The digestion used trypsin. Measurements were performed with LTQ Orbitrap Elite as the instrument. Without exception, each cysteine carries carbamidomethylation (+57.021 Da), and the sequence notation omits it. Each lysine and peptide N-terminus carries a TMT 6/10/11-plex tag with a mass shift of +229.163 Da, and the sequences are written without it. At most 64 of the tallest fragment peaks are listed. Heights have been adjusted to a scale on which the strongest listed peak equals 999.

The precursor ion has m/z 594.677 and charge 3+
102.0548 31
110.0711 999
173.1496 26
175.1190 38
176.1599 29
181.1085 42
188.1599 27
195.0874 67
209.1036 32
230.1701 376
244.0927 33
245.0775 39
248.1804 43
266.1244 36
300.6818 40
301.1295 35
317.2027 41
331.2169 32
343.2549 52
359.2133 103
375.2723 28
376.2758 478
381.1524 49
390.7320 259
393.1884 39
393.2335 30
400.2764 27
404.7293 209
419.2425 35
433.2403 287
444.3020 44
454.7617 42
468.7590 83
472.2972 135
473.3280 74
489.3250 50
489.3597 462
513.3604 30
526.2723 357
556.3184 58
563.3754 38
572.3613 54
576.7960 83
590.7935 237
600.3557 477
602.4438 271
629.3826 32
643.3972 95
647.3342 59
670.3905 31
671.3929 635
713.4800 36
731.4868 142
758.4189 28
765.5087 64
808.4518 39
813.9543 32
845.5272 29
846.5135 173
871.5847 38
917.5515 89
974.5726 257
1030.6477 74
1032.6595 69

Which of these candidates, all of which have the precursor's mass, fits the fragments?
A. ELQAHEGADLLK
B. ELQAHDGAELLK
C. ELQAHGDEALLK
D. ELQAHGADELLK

The answer is D, ELQAHGADELLK.

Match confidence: firm, 99%
Fragment annotation: 110.07 is immonium H | 671.39 is b4 | 376.28 is y1 | 600.36 is b3 | 489.36 is y2 | 230.17 is whole tag | 526.27 is b8++ | 433.24 is b6++ | 602.44 is y3 | 974.57 is y7 | 590.79 is b9++ | 404.73 is b5++ | 846.51 is y5 | 731.49 is y4 | 472.30 is b2 | 359.21 is b1 | 643.40 is a4 | 917.55 is y6 | 468.76 is b7++ | 195.09 is int. HG | 647.33 is b10++ | 556.32 is y8++ | 572.36 is a3 | 381.15 is int. HGAD | 444.30 is a2 | 181.11 is int. AH-CO | 808.45 is b5 | 245.08 is int. DE | 266.12 is int. AHG | 713.48 is y4-H2O | 244.09 is int. GAD | 331.22 is a1 | 209.10 is int. AH | 102.05 is immonium E